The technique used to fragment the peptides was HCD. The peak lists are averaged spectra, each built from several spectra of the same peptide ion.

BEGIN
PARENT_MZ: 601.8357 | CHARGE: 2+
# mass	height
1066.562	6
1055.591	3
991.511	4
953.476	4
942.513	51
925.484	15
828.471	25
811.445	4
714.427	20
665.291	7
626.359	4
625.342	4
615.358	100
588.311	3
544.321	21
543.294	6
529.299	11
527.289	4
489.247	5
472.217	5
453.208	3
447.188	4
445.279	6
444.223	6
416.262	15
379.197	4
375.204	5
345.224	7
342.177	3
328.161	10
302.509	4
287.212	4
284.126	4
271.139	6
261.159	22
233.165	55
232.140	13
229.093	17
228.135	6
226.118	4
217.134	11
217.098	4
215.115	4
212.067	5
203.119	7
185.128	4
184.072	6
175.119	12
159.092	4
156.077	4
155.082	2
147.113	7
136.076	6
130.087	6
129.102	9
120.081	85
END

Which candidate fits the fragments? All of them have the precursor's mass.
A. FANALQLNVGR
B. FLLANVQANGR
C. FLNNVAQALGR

Answer: C
b and y ions that find a matching peak: 3 for A, 6 for B and 14 for C.

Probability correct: 99%
Marked peaks: 175.119: y1, 232.140: y2, 345.224: y3, 416.262: y4, 544.321: y5, 615.358: y6, 714.427: y7, 828.471: y8, 942.513: y9, 1055.591: y10, 261.159: b2, 375.204: b3, 489.247: b4, 588.311: b5, 215.115: y2-NH3, 527.289: y5-NH3, 811.445: y8-NH3, 925.484: y9-NH3, 472.217: b4-NH3, 233.165: a2, 185.128: internal-AL, 228.135: internal-LN, 229.093: internal-NN, 271.139: internal-AQA, 328.161: internal-NNV, 342.177: internal-LNN, 120.081: imm. F